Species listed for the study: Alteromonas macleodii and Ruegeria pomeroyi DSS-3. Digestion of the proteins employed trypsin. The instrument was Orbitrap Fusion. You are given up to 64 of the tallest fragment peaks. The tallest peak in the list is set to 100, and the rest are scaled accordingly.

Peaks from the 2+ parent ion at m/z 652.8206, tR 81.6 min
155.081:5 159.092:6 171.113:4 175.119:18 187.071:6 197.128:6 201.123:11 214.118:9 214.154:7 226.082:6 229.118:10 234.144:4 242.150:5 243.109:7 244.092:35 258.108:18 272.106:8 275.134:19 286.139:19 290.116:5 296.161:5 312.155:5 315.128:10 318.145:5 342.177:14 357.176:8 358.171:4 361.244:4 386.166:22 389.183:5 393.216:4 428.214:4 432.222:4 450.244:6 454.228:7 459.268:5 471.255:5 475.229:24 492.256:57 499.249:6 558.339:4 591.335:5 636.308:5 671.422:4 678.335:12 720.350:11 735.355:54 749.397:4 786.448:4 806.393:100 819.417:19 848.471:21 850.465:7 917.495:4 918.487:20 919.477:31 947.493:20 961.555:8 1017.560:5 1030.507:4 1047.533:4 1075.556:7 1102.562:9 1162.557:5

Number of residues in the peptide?
Its length is 12 residues.

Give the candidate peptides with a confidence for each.
1. AADQIAGWPGYR	99%

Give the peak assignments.
internal PG = 155.08, imm. W = 159.09, y1+ = 175.12, internal AD = 187.07, internal QI-CO = 214.15, internal QI = 242.15, internal DQ = 244.09, b3+ = 258.11, internal ADQ = 315.13, internal PGY = 318.15, a4+ = 358.17, b4+ = 386.17, internal ADQI = 428.21, a5+ = 471.26, y4-NH3+ = 475.23, y4+ = 492.26, b5+ = 499.25, y5+ = 678.34, y6+ = 735.36, y7+ = 806.39, y8+ = 919.48, y9-NH3+ = 1030.51, y9+ = 1047.53, y10+ = 1162.56
Probable co-eluting peptide: VEGAPTLADFQR, 2+, precursor 652.33. Ions: b2+ = 229.12, b3+ = 286.14, b4+ = 357.18, y3+ = 450.24, b5+ = 454.23, y5+ = 636.31, y6+ = 749.40, y8+ = 947.49, y10+ = 1075.56